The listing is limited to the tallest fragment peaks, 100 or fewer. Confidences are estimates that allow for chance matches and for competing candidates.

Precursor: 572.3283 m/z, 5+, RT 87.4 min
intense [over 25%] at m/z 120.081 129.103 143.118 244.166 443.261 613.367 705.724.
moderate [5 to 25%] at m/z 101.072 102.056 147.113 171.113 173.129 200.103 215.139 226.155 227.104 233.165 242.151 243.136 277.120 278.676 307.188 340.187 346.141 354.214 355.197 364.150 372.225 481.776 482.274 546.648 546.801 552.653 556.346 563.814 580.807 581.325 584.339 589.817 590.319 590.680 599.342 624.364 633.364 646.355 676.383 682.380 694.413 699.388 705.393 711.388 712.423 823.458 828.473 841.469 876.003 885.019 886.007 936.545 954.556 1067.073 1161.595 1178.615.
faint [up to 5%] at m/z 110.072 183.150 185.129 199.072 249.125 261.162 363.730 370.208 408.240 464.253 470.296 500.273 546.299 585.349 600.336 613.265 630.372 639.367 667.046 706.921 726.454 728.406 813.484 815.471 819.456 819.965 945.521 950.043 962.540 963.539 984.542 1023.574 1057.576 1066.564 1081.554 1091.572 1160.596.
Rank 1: EIKEVIELPIKHPELFESLGIAQPK, confident
PTMs: none | Calculated mass: 2856.6001 Da | Matched intensity: 74% | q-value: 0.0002 | Neutral mass: 2856.605 Da
Peak annotations: 613.367: y6; 244.166: y2; 443.261: y4; 143.118: internal LG-CO; 120.081: immonium F; 129.103: y1-H2O; 171.113: internal LG; 102.056: a1; 556.346: y5; 581.325: b5-H2O; 823.458: b7-H2O; 215.139: a2; 841.469: b7; 200.103: internal AQ; 712.423: b6; 599.342: b5; 711.388: b18+++; 226.155: y2-H2O; 355.197: y3-NH3; 278.676: y5++; 694.413: b6-H2O; 954.556: b8; 885.019: b15++; 364.150: internal FES; 936.545: b8-H2O; 354.214: y3-H2O; 372.225: y3; 346.141: internal FES-H2O; 242.151: internal GIA; 307.188: y6++; 227.104: internal PE; 876.003: b15-H2O++; 828.473: b14++; 552.653: b14+++; 277.120: internal FE; 101.072: immonium Q; 233.165: internal LF-CO; 340.187: internal ELP; 147.113: y1; 243.136: b2; 682.380: b17+++; 110.072: immonium H; 1057.576: b18-H2O++; 500.273: b4; 819.965: b14-NH3++; 363.730: y7++; 639.367: b16+++; 950.043: b16-NH3++; 470.296: internal IKEV; 813.484: y8; 261.162: internal LF; 726.454: y7; 249.125: internal FE-CO; 185.129: internal IA; 370.208: internal GIAQ

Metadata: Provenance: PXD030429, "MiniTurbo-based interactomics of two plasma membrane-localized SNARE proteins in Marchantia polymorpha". organism=Marchantia polymorpha. Proteins were digested with trypsin. The instrument was Q Exactive, and the fragmentation method was HCD.